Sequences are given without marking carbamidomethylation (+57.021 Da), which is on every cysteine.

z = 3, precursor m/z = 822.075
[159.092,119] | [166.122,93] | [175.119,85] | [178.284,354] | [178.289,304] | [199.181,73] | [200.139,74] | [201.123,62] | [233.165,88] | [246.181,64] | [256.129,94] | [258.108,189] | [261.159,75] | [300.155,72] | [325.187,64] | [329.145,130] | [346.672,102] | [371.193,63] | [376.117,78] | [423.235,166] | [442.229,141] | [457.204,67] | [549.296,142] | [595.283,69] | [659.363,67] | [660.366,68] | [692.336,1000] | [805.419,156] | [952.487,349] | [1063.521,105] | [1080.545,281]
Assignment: ADAALLDEMINNIQFIPGDFTR
Estimated probability: 90%
Share of listed intensity explained: 64%
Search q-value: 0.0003
Organism: Escherichia coli
Precursor neutral mass: 2463.203 Da
Peak identities: 175.119 (y1) | 423.235 (y3) | 595.283 (y5) | 692.336 (y6) | 346.672 (y6²⁺) | 805.419 (y7) | 952.487 (y8) | 1080.545 (y9) | 258.108 (b3) | 329.145 (b4) | 442.229 (b5) | 1063.521 (y9-NH3) | 233.165 (int(FI-CO)) | 261.159 (int(FI)) | 371.193 (int(DAAL)) | 376.117 (int(DEM))

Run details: Source organism: Escherichia coli. Sample details: run type: fraction series; strain: K12; material: affinity pull-down eluate from cell lysate; genotype: SPA-tagged nusG; treatment: anti-FLAG pull-down, bait NusG; extract: sulfo-SDA crosslinked tryptic peptides, peptide size exclusion fraction; fraction: SEC fraction 07. Enzyme used for proteolysis: trypsin. The mass spectrometer was Orbitrap Fusion Lumos.